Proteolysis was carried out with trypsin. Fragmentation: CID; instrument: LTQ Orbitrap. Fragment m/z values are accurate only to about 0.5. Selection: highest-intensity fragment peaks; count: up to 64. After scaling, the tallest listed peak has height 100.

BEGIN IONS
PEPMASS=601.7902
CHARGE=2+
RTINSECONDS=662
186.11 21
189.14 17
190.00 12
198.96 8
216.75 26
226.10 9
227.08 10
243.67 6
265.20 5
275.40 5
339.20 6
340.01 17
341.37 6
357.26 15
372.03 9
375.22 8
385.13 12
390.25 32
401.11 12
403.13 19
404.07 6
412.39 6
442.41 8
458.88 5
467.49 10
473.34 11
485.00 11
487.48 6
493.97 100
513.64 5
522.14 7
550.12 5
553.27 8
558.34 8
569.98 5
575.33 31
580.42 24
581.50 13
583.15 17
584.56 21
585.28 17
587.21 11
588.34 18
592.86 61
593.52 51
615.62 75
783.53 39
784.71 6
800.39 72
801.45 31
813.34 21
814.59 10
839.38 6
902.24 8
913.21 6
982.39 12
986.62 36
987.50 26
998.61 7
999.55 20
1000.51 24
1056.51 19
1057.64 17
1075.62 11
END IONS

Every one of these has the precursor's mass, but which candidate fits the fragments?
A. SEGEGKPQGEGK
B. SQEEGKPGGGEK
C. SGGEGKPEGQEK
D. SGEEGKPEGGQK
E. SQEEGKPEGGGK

Answer: A
b and y ions that find a matching peak: 14 for A, 6 for B, 4 for C, 10 for D and 5 for E.

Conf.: firm
Peak assignments: 493.97 = y10^2 | 615.62 = y6 | 800.39 = y8 | 592.86 = prec-H2O^2 | 986.62 = y10 | 390.25 = y4 | 801.45 = y8 13C | 987.50 = y10 13C | 186.11 = y2-H2O | 813.34 = b8 | 999.55 = b10 | 403.13 = b4 | 1056.51 = b11 | 588.34 = b6 | 189.14 = a2 | 982.39 = b10-NH3 | 401.11 = y8^2 | 385.13 = b4-H2O | 198.96 = b2-H2O | 375.22 = a4 | 558.34 = y11^2 | 404.07 = b4 13C